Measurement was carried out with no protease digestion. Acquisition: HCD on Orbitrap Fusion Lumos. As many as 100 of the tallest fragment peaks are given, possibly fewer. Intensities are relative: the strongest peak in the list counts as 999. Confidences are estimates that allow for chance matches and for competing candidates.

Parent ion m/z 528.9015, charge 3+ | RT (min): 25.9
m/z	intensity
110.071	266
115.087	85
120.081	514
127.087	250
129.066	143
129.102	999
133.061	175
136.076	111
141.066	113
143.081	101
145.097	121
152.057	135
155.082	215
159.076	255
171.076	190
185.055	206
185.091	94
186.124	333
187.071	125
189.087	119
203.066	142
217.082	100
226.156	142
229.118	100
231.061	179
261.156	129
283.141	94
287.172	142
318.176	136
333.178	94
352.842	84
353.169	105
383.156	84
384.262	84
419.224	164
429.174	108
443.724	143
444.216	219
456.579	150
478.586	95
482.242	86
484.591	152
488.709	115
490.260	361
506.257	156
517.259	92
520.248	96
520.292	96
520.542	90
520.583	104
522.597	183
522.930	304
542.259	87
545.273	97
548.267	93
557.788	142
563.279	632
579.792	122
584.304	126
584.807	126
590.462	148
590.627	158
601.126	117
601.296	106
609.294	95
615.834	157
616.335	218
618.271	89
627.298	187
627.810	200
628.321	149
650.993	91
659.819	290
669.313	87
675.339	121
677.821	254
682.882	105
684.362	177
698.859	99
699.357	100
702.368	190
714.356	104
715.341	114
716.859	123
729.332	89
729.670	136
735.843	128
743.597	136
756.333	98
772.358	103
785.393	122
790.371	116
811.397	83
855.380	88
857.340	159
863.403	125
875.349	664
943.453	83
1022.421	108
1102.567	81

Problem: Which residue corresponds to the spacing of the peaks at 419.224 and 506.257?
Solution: Observed difference: 87.033. Matching residue: serine (S). Residue mass: 87.032.

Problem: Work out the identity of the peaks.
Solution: 133.061 = y1 +N, 261.156 = y2 +K, 318.176 = y3 +G, 419.224 = y4 +T, 506.257 = y5 +S, 563.279 = y6 +G, 627.298 = y13++, 677.821 = y14++ +T, 231.061 = b2 +DD, 875.349 = b9, 1022.421 = b10 +F, 545.273 = y6-H2O, 669.313 = y14-NH3++, 857.340 = b9-H2O, 429.174 = b9-H2O++, 203.066 = a2, 287.172 = int TGK, 120.081 = Imm-F

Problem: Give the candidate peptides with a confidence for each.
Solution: DDTERGSGGFGSTGKN
ID confidence: 99%

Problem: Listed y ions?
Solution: y1, y2, y3, y4, y5, y6, y13 and y14.

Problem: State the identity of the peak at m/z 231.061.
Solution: The ion b2 gives the peak at m/z 231.061; it corresponds to the first 2 residues (DD), charge 1+.